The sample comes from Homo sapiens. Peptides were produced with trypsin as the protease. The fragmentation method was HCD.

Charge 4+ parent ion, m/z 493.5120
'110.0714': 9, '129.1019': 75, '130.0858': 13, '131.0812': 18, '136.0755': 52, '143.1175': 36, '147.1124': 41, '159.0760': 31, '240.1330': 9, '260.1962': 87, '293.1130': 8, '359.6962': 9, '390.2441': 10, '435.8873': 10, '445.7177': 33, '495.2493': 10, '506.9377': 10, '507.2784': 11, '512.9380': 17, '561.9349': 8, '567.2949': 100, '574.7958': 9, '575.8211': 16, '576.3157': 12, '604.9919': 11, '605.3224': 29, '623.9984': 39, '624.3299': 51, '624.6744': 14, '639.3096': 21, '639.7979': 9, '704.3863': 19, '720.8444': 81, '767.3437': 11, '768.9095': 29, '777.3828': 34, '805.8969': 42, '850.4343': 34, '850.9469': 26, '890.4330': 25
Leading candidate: TGIYEEKHAKRPDADLK
Match confidence: 99%
Modified residues: none
Chemical formula: C86H139N25O28
Monoisotopic mass: 1970.0221 Da
Error: -1.6 ppm
Intensity explained: 59%
Bonds covered: 8 of 16
Protein match: Calnexin (CANX, P27824)
Protein's organism: Homo sapiens
Residues whose order the peaks leave open: E6-K7, H8-D15
Fragment ions: 147.11 [y1]; 260.20 [y2]; 575.82 [y10++]; 704.39 [y12++]; 768.91 [y13++]; 512.94 [y13+++]; 850.43 [y14++]; 567.29 [y14+++]; 604.99 [y15+++]; 624.00 [y16+++]; 159.08 [b2]; 129.10 [y1-H2O]; 130.09 [y1-NH3]; 131.08 [a2]; 293.11 [internal YE]; 110.07 [Imm-H]; 136.08 [Imm-Y]; 624.33 [y16+++ iso1]